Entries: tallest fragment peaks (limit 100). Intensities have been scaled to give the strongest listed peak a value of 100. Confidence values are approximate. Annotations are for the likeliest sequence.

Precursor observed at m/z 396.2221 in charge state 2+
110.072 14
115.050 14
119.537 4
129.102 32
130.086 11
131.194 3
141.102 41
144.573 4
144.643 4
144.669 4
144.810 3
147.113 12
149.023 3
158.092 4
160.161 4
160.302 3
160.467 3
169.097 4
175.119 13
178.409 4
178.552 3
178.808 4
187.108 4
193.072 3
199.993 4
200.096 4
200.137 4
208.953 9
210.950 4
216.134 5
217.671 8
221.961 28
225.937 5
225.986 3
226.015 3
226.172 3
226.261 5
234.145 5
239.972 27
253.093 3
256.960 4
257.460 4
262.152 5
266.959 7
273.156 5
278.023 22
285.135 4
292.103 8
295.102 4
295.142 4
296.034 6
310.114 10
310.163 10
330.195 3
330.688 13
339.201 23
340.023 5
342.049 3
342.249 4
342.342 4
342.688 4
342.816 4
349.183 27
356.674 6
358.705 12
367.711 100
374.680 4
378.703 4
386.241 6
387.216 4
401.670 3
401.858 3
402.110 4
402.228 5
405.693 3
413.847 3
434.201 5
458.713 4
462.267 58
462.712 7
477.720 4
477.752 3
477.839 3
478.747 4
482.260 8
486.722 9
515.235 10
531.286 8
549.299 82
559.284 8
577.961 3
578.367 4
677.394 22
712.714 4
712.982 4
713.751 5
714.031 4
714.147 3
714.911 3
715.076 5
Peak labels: 175.119 y1, 262.152 y2, 462.267 y4, 549.299 y5, 158.092 y1-NH3, 531.286 y5-H2O, 387.216 prec-H2O++
What it could be: {"KNSSISR": 0.70, "NKSSISR": 0.15, "another sequence or form": 0.15}
Two adjacent residues could be the other way round.
Observed mass: 790.430 Da

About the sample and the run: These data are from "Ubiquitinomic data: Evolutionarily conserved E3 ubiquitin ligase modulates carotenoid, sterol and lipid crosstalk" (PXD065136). Species sampled: Phaffia rhodozyma. Sample conditions: strain: CBS 6938; genotype: wild type; material: cells; time: 12 h culture; extract: K-ε-GG ubiquitin remnant peptide enrichment. The peptides come from proteins digested with trypsin. Precursors were fragmented using HCD; instrument: Q Exactive HF-X.